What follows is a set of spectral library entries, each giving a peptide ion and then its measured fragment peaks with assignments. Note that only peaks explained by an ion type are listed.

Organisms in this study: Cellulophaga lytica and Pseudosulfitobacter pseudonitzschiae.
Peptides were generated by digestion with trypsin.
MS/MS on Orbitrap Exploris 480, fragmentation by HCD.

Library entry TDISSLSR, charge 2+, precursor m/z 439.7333
175.119 12 y1
189.087 18 a2
201.123 7 int. IS
217.082 34 b2
266.150 7 y5-H2O^2
375.235 4 y3
462.267 23 y4
531.294 14 y5-H2O
549.299 100 y5
662.384 56 y6
777.413 16 y7
How sure: 99%

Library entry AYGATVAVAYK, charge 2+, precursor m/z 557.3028
129.102 6 y1-H2O
136.076 77 Y immonium
147.113 7 y1
207.113 100 a2
221.092 6 int. YG
235.108 23 b2
292.129 27 b3
310.177 10 y2
335.171 3 a4
363.167 3 b4
371.231 2 int. TVAV
381.214 19 y3
431.243 3 y9-H2O^2
480.283 11 y4
551.319 20 y5
616.309 2 b7-H2O
650.388 14 y6
715.377 4 b8-H2O
733.396 3 b8
751.436 31 y7
822.473 13 y8
861.484 8 y9-H2O
879.495 91 y9
1042.559 3 y10
How sure: 99%

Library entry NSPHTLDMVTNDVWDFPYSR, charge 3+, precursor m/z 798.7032
120.081 8 F immonium
159.092 21 W immonium
175.118 6 y1
202.082 6 b2
216.097 6 int. TN
230.076 9 int. ND
331.125 27 int. TND
430.192 9 int. VTND
477.212 9 y7-NH3^2
498.238 5 b9^2
505.242 6 y4-NH3
522.267 44 y4
539.754 6 b10-H2O^2
548.759 8 b10^2
650.323 6 b6
654.291 6 b12-H2O^2
654.782 7 b12-NH3^2
663.295 15 b12^2
669.336 66 y5
765.352 15 b7
784.363 52 y6
896.395 33 b8
970.443 100 y7
977.448 7 b9-H2O
995.463 37 b9
1069.515 13 y8
1078.491 7 b10-H2O
1096.505 6 b10
1184.542 8 y9
1298.589 7 y10
1325.583 15 b12
1424.653 8 b13
How sure: 99%

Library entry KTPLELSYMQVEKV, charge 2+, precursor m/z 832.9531
230.150 33 b2
246.181 49 y2
340.187 37 int. PLE
375.224 23 y3
718.379 94 y12^2
823.946 32 precursor-H2O^2
896.458 22 y7
983.487 48 y8
1096.570 43 y9
1191.607 30 b10
1225.617 56 y10
1290.674 22 b11
1419.725 31 b12
1435.753 100 y12
How sure: 99%

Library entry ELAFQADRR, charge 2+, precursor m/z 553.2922
112.087 6 R-NH3 immonium
120.081 18 F immonium
175.119 34 y1
215.139 36 a2
225.124 5 b2-H2O
243.134 21 b2
276.134 7 int. FQ
296.158 8 b3-H2O
313.209 12 y2-H2O
314.168 16 b3
315.131 5 int. QAD
331.220 70 y2
347.173 5 int. AFQ
388.196 6 y6-NH3^2
396.709 10 y6^2
432.228 20 y7^2
443.229 5 b4-H2O
461.240 5 b4
488.772 31 y8^2
500.260 16 y4-NH3
544.286 100 precursor-H2O^2
628.315 22 y5-NH3
645.339 6 y5
792.414 8 y6
845.440 5 y7-H2O
846.425 27 y7-NH3
863.450 6 y7
931.471 11 b8
How sure: 99%

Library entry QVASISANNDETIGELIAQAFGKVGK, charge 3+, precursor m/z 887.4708
200.139 80 a2
204.135 19 y2
210.123 10 b2-H2O
228.134 38 b2
281.161 12 b3-H2O
282.144 15 b3-NH3
299.171 23 b3
303.202 12 y3
368.194 17 b4-H2O
369.177 29 b4-NH3
386.205 16 b4
481.277 20 b5-H2O
488.320 27 y5
635.385 22 y6
659.378 10 y13^2
706.426 33 y7
834.487 20 y8
881.469 29 precursor-H2O^3
905.522 69 y9
945.507 11 y18^2
1002.523 22 y19^2
1018.606 31 y10
1038.045 30 y20^2
1073.055 13 y21-NH3^2
1081.564 100 y21^2
1131.695 20 y11
1138.101 17 y22^2
1181.622 23 y23^2
1212.547 15 b12-H2O
1217.136 48 y24^2
1317.751 60 y13
1430.854 15 y14
How sure: 99%